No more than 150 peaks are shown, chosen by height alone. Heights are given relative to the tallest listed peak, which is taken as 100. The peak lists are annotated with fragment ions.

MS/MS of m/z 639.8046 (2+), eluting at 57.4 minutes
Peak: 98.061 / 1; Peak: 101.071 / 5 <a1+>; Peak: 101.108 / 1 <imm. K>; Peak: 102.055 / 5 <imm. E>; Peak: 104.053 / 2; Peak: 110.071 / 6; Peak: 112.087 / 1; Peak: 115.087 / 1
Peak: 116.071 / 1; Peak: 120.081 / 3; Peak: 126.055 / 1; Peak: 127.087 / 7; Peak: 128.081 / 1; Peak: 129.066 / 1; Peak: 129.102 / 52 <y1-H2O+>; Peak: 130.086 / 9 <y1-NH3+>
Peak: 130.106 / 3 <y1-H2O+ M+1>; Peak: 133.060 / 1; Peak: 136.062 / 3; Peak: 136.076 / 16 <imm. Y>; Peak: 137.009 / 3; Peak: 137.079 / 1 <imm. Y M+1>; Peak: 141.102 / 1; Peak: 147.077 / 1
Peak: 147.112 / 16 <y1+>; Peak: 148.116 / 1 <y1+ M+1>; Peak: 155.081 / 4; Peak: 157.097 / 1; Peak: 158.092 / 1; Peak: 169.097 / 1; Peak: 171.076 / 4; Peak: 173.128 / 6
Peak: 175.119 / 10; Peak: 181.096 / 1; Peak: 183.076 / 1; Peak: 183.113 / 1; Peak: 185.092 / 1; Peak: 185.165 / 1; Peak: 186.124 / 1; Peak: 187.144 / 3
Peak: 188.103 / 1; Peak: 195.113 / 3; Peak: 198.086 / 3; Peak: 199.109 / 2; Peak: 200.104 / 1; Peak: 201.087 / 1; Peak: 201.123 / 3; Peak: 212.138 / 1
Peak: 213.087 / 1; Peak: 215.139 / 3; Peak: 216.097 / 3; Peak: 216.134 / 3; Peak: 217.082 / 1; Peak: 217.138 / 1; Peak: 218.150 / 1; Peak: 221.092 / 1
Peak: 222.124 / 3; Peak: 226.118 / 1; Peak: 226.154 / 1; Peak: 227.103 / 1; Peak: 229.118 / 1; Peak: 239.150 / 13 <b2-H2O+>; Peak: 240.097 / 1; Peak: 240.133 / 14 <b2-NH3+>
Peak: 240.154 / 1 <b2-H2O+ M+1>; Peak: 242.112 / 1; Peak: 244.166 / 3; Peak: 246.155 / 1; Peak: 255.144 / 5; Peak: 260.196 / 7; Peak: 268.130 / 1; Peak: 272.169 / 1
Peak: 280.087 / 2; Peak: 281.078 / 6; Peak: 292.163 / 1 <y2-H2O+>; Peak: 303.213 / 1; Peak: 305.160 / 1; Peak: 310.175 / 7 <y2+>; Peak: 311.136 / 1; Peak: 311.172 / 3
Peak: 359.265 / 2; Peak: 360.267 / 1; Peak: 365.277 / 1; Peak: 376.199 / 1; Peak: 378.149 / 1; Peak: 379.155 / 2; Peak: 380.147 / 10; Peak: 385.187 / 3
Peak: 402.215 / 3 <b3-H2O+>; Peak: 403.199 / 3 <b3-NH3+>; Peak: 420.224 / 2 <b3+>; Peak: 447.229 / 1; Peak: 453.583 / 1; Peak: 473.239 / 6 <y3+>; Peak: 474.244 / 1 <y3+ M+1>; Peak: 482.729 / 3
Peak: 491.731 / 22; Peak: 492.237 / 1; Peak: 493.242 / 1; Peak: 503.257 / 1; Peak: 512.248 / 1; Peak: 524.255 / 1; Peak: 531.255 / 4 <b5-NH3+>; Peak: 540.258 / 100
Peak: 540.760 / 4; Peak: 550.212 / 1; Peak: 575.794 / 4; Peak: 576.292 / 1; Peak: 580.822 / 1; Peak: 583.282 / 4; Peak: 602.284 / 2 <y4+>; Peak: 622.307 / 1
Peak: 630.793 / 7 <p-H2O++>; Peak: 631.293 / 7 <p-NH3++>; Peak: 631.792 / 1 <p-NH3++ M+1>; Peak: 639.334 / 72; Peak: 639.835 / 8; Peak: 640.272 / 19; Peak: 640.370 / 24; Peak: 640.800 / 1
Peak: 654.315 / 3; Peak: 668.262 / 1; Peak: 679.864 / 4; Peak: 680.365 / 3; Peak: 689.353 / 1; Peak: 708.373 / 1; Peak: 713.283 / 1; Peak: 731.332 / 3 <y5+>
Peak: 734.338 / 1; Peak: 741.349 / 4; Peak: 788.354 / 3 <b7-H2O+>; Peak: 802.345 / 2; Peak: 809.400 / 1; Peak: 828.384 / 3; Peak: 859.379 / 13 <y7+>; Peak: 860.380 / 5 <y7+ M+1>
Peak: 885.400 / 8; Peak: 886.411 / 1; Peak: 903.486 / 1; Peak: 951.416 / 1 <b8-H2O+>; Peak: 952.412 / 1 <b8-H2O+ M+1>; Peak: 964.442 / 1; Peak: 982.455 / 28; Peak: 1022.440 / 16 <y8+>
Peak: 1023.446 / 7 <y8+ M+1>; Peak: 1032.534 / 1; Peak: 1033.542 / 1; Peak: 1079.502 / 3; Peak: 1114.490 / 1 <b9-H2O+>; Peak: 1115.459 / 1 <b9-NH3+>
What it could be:
1. QKYGAEEYYK | 0.99
Chemical formula: C59H83N13O19
Theoretical neutral mass: 1277.5928 Da
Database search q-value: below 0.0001
From protein: Transcription factor A, mitochondrial (TFAM, F7FXP0)
Position in protein: 239-248
Species: Macaca mulatta
Precursor neutral mass: 1277.595 Da
Order taken from the database: Q1-K2, G4-A5

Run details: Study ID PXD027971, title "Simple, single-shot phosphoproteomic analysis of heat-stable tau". Species listed for the study: Macaca mulatta and Rattus norvegicus. Experimental condition: material: dorsolateral prefrontal cortex; time: 25.3 years of age; age group: aged; extract: heat-stable fraction, total lysate (unenriched). Peptides were produced with trypsin as the protease. Which instrument? Q Exactive.